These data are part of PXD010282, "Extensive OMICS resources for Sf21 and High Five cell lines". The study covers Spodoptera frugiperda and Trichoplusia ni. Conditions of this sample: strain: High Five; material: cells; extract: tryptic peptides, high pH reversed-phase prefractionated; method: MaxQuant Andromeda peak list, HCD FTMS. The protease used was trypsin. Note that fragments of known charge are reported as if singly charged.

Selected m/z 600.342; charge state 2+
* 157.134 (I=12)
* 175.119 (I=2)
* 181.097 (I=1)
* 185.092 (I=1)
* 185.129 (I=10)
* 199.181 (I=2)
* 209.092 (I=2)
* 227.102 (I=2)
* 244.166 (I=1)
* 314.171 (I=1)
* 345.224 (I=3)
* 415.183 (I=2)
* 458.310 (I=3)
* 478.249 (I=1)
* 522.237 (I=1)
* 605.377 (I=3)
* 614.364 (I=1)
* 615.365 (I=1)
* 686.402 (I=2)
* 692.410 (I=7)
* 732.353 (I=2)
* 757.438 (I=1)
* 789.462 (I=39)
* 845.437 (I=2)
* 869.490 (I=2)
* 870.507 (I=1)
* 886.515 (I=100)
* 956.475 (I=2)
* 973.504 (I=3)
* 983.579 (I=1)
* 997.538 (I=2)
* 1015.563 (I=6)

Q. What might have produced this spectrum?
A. ALEPPSFLAVR
Confidence: 99%

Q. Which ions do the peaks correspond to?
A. 157.134: a2, 175.119: y1, 185.092: internal-PS, 185.129: b2, 209.092: internal-EP-H2O, 227.102: internal-EP, 314.171: b3, 345.224: y3, 458.310: y4, 605.377: y5, 692.410: y6, 789.462: y7, 869.490: y8-NH3, 886.515: y8, 1015.563: y9

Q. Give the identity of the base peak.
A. You are looking at y8 at m/z 886.515, which corresponds to the last 8 residues (PPSFLAVR), charge 1+.